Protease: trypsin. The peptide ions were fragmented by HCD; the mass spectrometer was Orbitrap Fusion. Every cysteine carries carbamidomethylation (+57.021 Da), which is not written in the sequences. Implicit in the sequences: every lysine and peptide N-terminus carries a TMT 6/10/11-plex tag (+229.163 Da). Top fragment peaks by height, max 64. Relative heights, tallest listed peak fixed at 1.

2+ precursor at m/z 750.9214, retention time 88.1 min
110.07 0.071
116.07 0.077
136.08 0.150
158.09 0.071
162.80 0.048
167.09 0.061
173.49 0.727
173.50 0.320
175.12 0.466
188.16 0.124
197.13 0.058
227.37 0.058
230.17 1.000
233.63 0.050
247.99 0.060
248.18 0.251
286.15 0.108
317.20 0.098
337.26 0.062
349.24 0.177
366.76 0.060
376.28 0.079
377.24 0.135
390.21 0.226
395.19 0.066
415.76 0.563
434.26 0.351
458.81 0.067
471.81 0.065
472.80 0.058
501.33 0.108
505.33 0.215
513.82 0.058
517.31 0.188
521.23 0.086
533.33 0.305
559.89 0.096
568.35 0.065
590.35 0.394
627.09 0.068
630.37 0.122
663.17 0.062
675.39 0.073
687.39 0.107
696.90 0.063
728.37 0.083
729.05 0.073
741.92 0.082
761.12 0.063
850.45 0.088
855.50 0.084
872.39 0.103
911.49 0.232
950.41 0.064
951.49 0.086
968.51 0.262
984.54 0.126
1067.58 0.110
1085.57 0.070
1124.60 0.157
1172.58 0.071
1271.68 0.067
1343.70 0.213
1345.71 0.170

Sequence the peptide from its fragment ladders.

For precursor m/z 750.9214 and charge 2+: neutral mass 1499.828 Da.

y fragments, read from the C-terminus, starting with one water and one proton (19.018):
y1 175.12: +156.10 = R
y(n) 517.31: +342.19 = maybe R + W; order not shown
y(n) 911.49: +394.18 = residues left unassigned
y(n) 968.51: +57.02 = G
y(n) 1067.58: +99.07 = V
y(n) 1124.60: +57.02 = G
Spacing between the final y ion and MH+: 376.24 = F with the terminal +229.16

b ions in order from the N-terminus, measured from a proton (1.007):
b1 377.24: +376.23 = F with the terminal +229.16
b2 434.26: +57.02 = G
b3 533.33: +99.07 = V
b4 590.35: +57.02 = G
b5 687.39: +97.04 = P
b(n) 855.50: +168.11 = residues left unassigned
b(n) 984.54: +129.04 = E
b(n) 1085.57: +101.03 = T
Remaining mass between the last b ion and MH+ - H2O: 397.25 = residues left unassigned

Across the two ladders, b 1085.57 to the complement of y 175.12: 241.15 = maybe L/I + Q; order not shown

Putting the steps together: FGVGP(168.11 Da)ET(241.15 Da)R. This is not a full sequence.

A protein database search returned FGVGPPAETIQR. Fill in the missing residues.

- PA: calculated 168.090, observed 168.11
- IQ: calculated 241.143, observed 241.15
The whole peptide comes to 1499.830 Da, against 1499.828 measured.

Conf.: very high, 99%
Ions assigned:
158.09	y1-NH3
175.12	y1
230.17	tag ion
286.15	y2-NH3
349.24	a1
377.24	b1
395.19	internal-PPAE
434.26	b2
505.33	a3
517.31	y4
533.33	b3
590.35	b4
687.39	b5
741.92	prec-H2O^2
855.50	b7
911.49	y8
951.49	y9-NH3
968.51	y9
984.54	b8
1067.58	y10
1085.57	b9
1124.60	y11
Likely co-fragmented peptide: SLAEGYFDSAGR (2+, m/z 751.38): y4 390.21, b3 501.33, b4 630.37, b6 850.45, y8 872.39